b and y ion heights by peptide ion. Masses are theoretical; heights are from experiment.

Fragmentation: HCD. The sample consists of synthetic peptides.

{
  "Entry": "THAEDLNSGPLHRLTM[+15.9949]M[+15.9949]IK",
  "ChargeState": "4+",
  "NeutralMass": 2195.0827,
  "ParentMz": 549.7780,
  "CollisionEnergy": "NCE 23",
  "peakList": [[239.11, 27.3, "b2"], [391.18, 18.2, "b7++"], [424.57, 18.2, "y10+++"], [434.69, 9.1, "b8++"], [443.58, 27.3, "y11+++"], [472.59, 18.2, "y12+++"], [510.60, 18.2, "y13+++"], [531.28, 18.2, "y8++"], [554.22, 54.5, "b5"], [636.35, 90.9, "y10++"], [653.33, 45.5, "y17+++"], [664.86, 45.5, "y11++"], [667.30, 36.4, "b6"], [708.38, 100.0, "y12++"], [765.40, 36.4, "y13++"], [781.35, 18.2, "b7"]]
}

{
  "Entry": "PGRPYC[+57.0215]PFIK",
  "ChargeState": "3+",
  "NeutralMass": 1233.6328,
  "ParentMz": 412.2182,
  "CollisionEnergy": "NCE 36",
  "peakList": [[147.11, 73.0, "y1"], [155.08, 5.0, "b2"], [252.66, 2.0, "y4++"], [260.20, 33.0, "y2"], [286.15, 11.0, "b5++"], [311.18, 21.0, "b3"], [366.17, 100.0, "b6++"], [407.27, 10.0, "y3"], [408.24, 4.0, "b4"], [414.69, 15.0, "b7++"], [504.32, 15.0, "y4"], [569.30, 10.0, "y9++"], [571.30, 31.0, "b5"], [664.35, 1.0, "y5"], [731.33, 28.0, "b6"], [828.38, 2.0, "b7"], [975.45, 8.0, "b8"]]
}

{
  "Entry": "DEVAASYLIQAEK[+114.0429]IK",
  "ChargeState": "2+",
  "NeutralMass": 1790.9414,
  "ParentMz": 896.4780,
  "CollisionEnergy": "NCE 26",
  "peakList": [[147.11, 14.0, "y1"], [245.08, 52.0, "b2"], [260.20, 11.0, "y2"], [344.15, 61.0, "b3"], [415.18, 54.0, "b4"], [486.22, 36.0, "b5"], [502.33, 18.0, "y3"], [573.25, 20.0, "b6"], [610.36, 2.0, "y9++"], [631.38, 24.0, "y4"], [653.87, 5.0, "y10++"], [689.39, 10.0, "y11++"], [702.41, 48.0, "y5"], [724.91, 27.0, "y12++"], [736.31, 15.0, "b7"], [774.44, 18.0, "y13++"], [830.47, 81.0, "y6"], [838.96, 2.0, "y14++"], [849.40, 37.0, "b8"], [943.56, 100.0, "y7"], [962.48, 18.0, "b9"], [1056.64, 81.0, "y8"], [1090.54, 5.0, "b10"], [1161.58, 8.0, "b11"], [1219.70, 57.0, "y9"], [1306.74, 92.0, "y10"], [1377.77, 52.0, "y11"], [1448.81, 27.0, "y12"], [1532.76, 4.0, "b13"], [1547.88, 2.0, "y13"], [1645.84, 5.0, "b14"]]
}

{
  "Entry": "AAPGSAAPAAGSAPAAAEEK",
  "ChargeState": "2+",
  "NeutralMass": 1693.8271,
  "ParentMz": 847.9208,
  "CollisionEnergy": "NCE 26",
  "peakList": [[240.13, 1.0, "b3"], [276.16, 2.0, "y2"], [297.16, 2.0, "b4"], [384.19, 32.0, "b5"], [405.20, 2.0, "y3"], [455.22, 15.0, "b6"], [476.24, 3.0, "y4"], [526.26, 30.0, "b7"], [547.27, 2.0, "y5"], [585.29, 8.0, "y13++"], [620.81, 4.0, "y14++"], [623.31, 5.0, "b8"], [694.35, 3.0, "b9"], [715.36, 13.0, "y7"], [765.39, 4.0, "b10"], [776.88, 100.0, "y18++"], [786.40, 3.0, "y8"], [812.40, 3.0, "y19++"], [873.43, 3.0, "y9"], [930.45, 12.0, "y10"], [1001.49, 6.0, "y11"], [1072.53, 3.0, "y12"], [1169.58, 68.0, "y13"], [1240.62, 10.0, "y14"], [1311.65, 3.0, "y15"]]
}

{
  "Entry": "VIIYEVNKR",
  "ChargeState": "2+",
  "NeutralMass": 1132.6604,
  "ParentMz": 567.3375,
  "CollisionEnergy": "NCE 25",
  "peakList": [[175.12, 4.0, "y1"], [213.16, 60.0, "b2"], [303.21, 1.0, "y2"], [326.24, 15.0, "b3"], [404.72, 12.0, "y6++"], [417.26, 5.0, "y3"], [461.26, 100.0, "y7++"], [489.31, 2.0, "b4"], [516.33, 12.0, "y4"], [517.80, 24.0, "y8++"], [618.35, 2.0, "b5"], [645.37, 23.0, "y5"], [808.43, 65.0, "y6"], [921.52, 76.0, "y7"], [1034.60, 3.0, "y8"]]
}